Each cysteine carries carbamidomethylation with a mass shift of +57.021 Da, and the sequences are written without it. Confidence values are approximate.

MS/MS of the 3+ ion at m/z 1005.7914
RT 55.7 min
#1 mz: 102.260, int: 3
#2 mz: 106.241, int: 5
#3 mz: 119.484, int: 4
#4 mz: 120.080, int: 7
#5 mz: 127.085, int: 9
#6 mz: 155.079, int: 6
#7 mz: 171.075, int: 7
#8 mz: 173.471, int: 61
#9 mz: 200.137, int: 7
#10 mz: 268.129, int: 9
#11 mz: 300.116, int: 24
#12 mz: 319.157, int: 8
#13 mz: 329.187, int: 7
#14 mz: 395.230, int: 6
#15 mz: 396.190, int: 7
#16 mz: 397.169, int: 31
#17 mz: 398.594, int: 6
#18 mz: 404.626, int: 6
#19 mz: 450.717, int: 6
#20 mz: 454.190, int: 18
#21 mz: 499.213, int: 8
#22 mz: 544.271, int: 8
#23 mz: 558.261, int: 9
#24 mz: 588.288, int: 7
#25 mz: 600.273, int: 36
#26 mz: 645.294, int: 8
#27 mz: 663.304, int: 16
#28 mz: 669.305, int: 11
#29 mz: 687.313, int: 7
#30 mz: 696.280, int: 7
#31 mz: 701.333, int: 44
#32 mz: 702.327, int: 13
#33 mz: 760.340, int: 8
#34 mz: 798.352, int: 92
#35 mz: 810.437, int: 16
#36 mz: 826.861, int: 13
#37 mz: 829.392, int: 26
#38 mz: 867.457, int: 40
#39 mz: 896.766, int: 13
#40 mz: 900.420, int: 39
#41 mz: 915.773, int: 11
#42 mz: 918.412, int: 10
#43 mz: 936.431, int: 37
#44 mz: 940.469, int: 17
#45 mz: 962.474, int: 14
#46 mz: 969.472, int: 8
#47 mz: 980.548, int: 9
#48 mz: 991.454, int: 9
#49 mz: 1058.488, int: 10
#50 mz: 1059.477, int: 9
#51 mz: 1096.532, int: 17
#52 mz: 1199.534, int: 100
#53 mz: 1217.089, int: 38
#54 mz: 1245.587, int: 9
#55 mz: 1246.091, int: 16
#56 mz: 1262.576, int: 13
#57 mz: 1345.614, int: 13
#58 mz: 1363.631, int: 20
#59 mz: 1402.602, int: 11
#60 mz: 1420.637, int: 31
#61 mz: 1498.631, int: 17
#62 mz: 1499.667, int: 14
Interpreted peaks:
329.187,y3 +GPR
588.288,y6 +GAM
701.333,y7 +P(ox)
829.392,y9 +GA
900.420,y10 +A
450.717,y10^2
1199.534,y13 +P(ox)GE
600.273,y13^2
1498.631,y16 +P(ox)GE
798.352,y17^2 +P
826.861,y18^2 +G
155.079,b2 +GP
268.129,b3 +P(ox)
663.304,b8
1058.488,b12
1262.576,b14 +GF
1363.631,b15 +T
1420.637,b16 +G
558.261,b7-18
645.294,b8-18
1345.614,b15-18
1499.667,b17-18
127.085,a2
171.075,internal-P(ox)G
300.116,internal-P(ox)GE
397.169,internal-PP(ox)GE
499.213,internal-P(ox)GEAGA
120.080,F immonium
Ranked matches:
#1 GPP(ox)GPPGSP(ox)GPQGFTGPP(ox)GEP(ox)GEAGAP(ox)GAMGPR (confidence 20%)
#2 GPPGPP(ox)GSP(ox)GPQGFTGPP(ox)GEP(ox)GEAGAP(ox)GAMGPR (confidence 15%)
The doubt is over which residue is modified.
Precursor neutral mass: 3014.352 Da

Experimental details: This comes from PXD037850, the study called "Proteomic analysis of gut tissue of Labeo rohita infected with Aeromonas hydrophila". The sample under study is from Labeo rohita. Sample conditions: material: intestine tissue; treatment: vehicle (PBS injection); time: 48 hours post infection. The protease used was trypsin. Spectra were recorded on Orbitrap Fusion using HCD fragmentation.